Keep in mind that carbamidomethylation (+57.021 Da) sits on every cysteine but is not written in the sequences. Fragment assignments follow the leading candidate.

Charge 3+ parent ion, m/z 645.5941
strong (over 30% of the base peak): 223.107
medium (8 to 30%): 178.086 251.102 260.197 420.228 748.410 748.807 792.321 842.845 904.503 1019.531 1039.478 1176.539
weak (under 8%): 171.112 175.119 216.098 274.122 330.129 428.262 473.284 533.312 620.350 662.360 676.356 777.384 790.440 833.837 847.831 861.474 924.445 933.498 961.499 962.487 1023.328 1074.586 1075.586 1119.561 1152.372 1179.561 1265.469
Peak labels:
  260.20 y2 +LK
  420.23 y3 +C
  533.31 y4 +L
  662.36 y5 +E
  777.38 y6 +D
  924.45 y7 +F
  1039.48 y8 +D
  1176.54 y9 +H
  748.81 y11^2 +CC
  792.32 y12^2 +S
  842.85 y13^2 +T
  251.10 b2 +SY
  833.84 y13-H2O^2
  223.11 a2
  274.12 LC internal
Putative peptide: SYTSCCHDFDELCLK (prob. 99%)
Theoretical neutral mass: 1933.7645 Da; Mass error: -2.1 ppm; Matched intensity: 60%; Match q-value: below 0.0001; Species: Homo sapiens; Precursor neutral mass: 1933.760 Da

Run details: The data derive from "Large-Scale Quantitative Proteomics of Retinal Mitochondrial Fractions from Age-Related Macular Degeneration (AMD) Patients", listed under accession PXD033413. The sample originates from Homo sapiens. The sample: material: retinal pigment epithelium, organelle-enriched fraction; clinical group: early AMD (Minnesota Grading System stage 2). Peptides were generated by digestion with trypsin. For these measurements the instrument was Orbitrap Fusion Lumos.